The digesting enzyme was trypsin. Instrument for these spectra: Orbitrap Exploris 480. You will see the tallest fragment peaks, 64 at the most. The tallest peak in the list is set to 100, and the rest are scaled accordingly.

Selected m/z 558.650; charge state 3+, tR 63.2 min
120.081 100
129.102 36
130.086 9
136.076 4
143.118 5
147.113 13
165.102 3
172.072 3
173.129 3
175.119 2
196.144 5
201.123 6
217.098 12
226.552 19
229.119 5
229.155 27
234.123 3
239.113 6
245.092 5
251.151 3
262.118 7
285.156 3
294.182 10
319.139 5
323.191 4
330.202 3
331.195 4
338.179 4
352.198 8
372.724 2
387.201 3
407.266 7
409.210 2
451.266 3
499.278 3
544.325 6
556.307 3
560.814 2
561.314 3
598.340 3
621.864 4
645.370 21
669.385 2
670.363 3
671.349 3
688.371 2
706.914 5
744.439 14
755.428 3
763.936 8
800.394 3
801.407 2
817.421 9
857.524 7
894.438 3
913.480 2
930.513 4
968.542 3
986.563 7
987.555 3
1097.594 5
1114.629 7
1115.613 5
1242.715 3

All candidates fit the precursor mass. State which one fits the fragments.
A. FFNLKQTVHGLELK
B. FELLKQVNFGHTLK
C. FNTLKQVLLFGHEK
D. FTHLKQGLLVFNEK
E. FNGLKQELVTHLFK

E = FNGLKQELVTHLFK. Matched b and y ions: 3 for A, 2 for B, 4 for C, 3 for D and 21 for E.

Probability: 99%
Peaks accounted for:
mz,ion
120.081,imm(F)
129.102,y1-H2O
130.086,y1-NH3
147.113,y1
172.072,internal NG
173.129,internal VT-CO
201.123,internal VT
234.123,a2
239.113,internal TH
245.092,b2-NH3
251.151,internal HL
262.118,b2
285.156,internal NGL
294.182,y2
319.139,b3
323.191,y5^2+
338.179,internal VTH
352.198,internal THL
372.724,y6^2+
407.266,y3
409.210,b7^2+
451.266,internal LVTH
544.325,y4
621.864,y10^2+
645.370,y5
670.363,b6-H2O
671.349,b6-NH3
688.371,b6
706.914,y12^2+
744.439,y6
763.936,y13^2+
800.394,b7-NH3
817.421,b7
857.524,y7
913.480,b8-NH3
930.513,b8
968.542,y8-H2O
986.563,y8
1097.594,y9-NH3
1114.629,y9
1242.715,y10